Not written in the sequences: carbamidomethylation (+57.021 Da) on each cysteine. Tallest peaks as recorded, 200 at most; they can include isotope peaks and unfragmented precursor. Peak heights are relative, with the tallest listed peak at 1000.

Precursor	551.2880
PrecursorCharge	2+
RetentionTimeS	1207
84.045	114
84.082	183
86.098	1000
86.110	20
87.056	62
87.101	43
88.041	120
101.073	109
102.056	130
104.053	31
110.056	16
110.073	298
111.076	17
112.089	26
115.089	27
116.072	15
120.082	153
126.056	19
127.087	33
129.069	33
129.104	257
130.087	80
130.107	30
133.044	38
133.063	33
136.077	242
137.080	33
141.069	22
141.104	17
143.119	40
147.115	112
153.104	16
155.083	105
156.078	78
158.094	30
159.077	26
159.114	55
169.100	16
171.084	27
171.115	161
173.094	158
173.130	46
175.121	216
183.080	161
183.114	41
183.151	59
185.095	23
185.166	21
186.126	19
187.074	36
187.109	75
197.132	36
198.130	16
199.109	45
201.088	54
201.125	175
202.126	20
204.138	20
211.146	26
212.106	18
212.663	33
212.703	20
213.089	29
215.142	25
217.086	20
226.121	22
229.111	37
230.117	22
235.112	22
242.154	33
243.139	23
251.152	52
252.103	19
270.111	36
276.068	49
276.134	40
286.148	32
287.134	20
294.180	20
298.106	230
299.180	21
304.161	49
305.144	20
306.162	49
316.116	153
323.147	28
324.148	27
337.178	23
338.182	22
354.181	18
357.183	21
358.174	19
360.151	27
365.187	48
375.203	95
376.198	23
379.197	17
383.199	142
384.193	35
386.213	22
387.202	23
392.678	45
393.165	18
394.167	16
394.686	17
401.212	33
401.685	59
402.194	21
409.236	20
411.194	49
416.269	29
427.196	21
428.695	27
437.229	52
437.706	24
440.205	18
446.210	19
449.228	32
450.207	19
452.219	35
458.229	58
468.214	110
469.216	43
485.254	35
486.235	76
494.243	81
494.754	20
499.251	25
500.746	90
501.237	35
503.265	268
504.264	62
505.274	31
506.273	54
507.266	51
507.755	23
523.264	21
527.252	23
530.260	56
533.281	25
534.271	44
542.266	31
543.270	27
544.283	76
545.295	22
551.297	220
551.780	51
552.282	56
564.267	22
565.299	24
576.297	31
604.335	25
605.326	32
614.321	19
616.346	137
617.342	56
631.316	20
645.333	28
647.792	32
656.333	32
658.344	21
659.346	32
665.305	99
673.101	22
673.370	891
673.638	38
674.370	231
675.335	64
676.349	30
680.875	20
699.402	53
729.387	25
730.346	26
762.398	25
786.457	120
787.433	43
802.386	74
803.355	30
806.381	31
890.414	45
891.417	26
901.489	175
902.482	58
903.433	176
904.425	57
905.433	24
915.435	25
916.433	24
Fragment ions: 84.045 is Imm-E-H2O | 86.098 is Imm-L/I | 87.101 is Imm-L/I iso1 | 88.041 is Imm-D | 101.073 is Imm-Q | 102.056 is a1 | 112.089 is Imm-R-NH3 | 143.119 is int(IG-CO) | 158.094 is y1-NH3 | 159.077 is int(AD-CO) | 171.115 is int(IG) | 173.094 is a2 | 175.121 is y1 | 183.080 is b2-H2O | 187.074 is int(AD) | 201.088 is b2 | 242.154 is int(IQ) | 286.148 is y2-H2O | 287.134 is y2-NH3 | 298.106 is b3-H2O | 304.161 is y2 | 316.116 is b3 | 357.183 is int(ADIG) | 358.174 is y3-NH3 | 375.203 is y3 | 411.194 is b4-H2O | 468.214 is b5-H2O | 469.216 is b5-H2O iso1 | 485.254 is y4-H2O | 486.235 is y4-NH3 | 503.265 is y4 | 504.264 is y4 iso1 | 616.346 is y5 | 656.333 is y6-NH3 | 673.370 is y6 | 674.370 is y6 iso1 | 786.457 is y7 | 901.489 is y8
Peptide: EADIGIQAER [99%]
PTMs: none
Chemical formula: C45H76N14O18
Calculated mass: 1100.5462 Da
Bond coverage: 8 of 9
From protein: Spectrin beta chain, non-erythrocytic 1 (SPTBN1, Q01082)
Protein's organism: Homo sapiens
Observed mass: 1100.561 Da
Termini: one end was not made by the enzyme
Order not shown by the fragments: E1-A2

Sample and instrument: The biological source of the sample is Homo sapiens. The sample: strain: HK-2; material: cells; treatment: sodium oxalate. The proteins underwent trypsin digestion. Run on Q Exactive, fragmented with HCD.